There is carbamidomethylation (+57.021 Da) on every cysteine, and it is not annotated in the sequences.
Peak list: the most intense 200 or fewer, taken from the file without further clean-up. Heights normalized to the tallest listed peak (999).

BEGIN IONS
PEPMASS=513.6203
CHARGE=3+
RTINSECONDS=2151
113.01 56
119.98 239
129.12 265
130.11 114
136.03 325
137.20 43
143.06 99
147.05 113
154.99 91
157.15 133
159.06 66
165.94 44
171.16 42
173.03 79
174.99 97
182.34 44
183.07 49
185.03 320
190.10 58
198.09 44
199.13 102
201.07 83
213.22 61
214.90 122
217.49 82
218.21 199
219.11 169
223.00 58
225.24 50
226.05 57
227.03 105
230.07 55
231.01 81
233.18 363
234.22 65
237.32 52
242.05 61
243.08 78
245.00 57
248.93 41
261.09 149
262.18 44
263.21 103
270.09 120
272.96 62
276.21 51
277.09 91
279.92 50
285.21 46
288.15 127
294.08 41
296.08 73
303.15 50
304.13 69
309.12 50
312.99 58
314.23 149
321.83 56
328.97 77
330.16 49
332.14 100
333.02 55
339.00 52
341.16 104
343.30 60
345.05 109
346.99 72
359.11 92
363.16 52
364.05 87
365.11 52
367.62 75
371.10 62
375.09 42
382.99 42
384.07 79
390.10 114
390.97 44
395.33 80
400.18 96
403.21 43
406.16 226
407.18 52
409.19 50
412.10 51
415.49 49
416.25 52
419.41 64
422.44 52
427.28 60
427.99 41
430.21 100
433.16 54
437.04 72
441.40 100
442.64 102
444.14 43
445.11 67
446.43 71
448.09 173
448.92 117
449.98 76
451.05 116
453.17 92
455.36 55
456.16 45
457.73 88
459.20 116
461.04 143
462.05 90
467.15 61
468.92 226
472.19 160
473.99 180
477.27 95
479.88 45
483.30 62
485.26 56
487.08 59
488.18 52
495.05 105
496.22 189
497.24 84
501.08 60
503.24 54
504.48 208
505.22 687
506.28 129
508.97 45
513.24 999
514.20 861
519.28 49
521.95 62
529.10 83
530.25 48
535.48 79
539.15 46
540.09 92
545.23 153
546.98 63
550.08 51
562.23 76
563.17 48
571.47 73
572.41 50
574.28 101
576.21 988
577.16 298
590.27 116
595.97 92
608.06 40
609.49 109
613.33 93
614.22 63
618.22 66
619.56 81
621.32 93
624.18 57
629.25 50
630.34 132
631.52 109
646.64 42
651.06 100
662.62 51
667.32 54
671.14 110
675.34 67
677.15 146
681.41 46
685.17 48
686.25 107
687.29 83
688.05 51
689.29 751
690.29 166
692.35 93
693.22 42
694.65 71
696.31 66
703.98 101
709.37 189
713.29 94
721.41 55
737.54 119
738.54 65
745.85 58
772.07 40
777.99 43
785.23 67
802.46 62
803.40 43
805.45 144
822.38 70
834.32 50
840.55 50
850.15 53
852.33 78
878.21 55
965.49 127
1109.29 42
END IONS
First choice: LFALEYLLAGTEAK
Assignment confidence: 0.99
Mods: none | Error: -0.1 ppm | Explained intensity: 26% | Bonds covered: 11 of 13 | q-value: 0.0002 | Precursor neutral mass: 1537.839 Da | Residues the ladder does not order: L4-E5, T11-E12
Assignments:
Imm-F	119.98
Imm-Y	136.03
y1	147.05
y2-NH3	201.07
y2	218.21
a2	233.18
b2	261.09
a3	304.13
b3	332.14
y7++	345.05
y4-H2O	430.21
y4	448.09
y5	505.22
y5 iso1	506.28
b5	574.28
y6	576.21
y6 iso1	577.16
y7	689.29
y7 iso1	690.29
a6	709.37
y13++	713.29
y8	802.46
y9	965.49

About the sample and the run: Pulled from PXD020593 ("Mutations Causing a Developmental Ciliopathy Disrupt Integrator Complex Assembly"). Organisms in this study: Drosophila melanogaster and Homo sapiens. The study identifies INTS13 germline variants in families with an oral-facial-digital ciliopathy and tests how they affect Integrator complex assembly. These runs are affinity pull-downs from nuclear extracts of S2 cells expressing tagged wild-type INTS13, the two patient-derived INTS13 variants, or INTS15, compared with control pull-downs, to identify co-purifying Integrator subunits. Proteins were cut into peptides with trypsin. Measurements were performed with Orbitrap Fusion as the instrument. Fragment tolerance: 0.5 m/z.